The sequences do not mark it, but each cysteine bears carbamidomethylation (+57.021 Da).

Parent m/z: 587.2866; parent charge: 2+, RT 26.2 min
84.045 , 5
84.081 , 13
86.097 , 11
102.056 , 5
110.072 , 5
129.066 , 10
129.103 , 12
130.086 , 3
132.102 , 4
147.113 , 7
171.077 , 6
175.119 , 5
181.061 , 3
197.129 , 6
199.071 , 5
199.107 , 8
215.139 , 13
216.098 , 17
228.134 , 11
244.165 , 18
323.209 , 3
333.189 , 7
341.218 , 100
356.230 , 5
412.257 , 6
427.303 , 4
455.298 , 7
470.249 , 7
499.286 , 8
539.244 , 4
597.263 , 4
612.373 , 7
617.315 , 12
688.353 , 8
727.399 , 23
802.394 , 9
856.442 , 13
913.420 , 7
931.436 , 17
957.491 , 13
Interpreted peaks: 931.436 y8 | 215.139 a2 | 617.315 y5 | 86.097 immonium L/I | 802.394 y7 | 688.353 y6 | 913.420 y8-18 | 470.249 y4 | 333.189 y3 | 110.072 immonium H | 175.119 y1 | 102.056 a1 | 84.045 immonium E-18 | 539.244 b5-18
First choice: EIENAFHSAR
ID confidence: high, 99%
Modifications: none; Formula: C50H76N16O17; Monoisotopic mass: 1172.5574 Da; Precursor error: +1.0 ppm; Bond coverage: 7 of 9; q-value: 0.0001; Measured neutral mass: 1172.559 Da; Order not shown by the fragments: E1-I2, S8-A9
Another precursor seems to contribute: TNTEDLSAPPK/2 at m/z 586.79, with 147.113 y1 | 216.098 b2 | 244.165 y2 | 341.218 y3 | 412.257 y4 | 499.286 y5 | 612.373 y6 | 727.399 y7 | 856.442 y8 | 957.491 y9

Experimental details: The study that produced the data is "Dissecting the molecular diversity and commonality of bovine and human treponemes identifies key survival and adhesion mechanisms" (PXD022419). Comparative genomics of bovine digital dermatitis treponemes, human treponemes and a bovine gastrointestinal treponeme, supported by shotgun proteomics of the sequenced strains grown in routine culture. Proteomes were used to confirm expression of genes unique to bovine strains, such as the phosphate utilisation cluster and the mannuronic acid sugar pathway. Experimental condition: organism: Treponema phagedenis; material: cell pellet. Digestion of the proteins employed trypsin. The instrument was Q Exactive.